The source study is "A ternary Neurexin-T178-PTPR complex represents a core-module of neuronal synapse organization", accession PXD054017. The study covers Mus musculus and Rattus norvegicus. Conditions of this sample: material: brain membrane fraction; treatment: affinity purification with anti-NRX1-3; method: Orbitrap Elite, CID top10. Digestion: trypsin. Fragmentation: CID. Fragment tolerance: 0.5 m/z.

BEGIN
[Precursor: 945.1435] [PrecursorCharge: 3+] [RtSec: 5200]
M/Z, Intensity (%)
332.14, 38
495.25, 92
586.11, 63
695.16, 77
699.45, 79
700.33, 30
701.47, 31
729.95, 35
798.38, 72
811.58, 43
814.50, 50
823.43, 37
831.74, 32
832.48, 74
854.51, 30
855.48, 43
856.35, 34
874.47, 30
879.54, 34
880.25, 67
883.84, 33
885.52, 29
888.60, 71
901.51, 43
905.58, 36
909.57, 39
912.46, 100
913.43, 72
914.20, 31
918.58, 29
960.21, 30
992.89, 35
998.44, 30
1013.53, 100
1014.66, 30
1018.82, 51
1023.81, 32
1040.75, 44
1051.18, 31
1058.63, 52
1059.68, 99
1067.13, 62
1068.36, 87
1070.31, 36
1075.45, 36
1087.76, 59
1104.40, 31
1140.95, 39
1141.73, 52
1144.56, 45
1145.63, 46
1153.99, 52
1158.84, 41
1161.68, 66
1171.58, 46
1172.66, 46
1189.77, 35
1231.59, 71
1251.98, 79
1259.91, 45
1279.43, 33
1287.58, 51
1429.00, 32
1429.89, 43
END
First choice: IAC(+57.02)LAGIVFILSGLC(+71.04)SMTGC(+57.02)SLYANK [highly likely]
Mass error: +1.4 ppm | Bond coverage: 12 of 25 | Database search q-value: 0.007 | Precursor neutral mass: 2832.409 Da
Peak labels:
332.14,y3
495.25,y4
855.48,y7
912.46,y8
1013.53,y9
1144.56,y10
1231.59,y11
831.74,y15^2
888.60,y16^2
1018.82,y18^2
1068.36,y19^2
699.45,b7
798.38,b8
1058.63,b10
1070.31,b20^2
1251.98,b23^2
700.33,b7 iso1
913.43,y8 iso1
1014.66,y9 iso1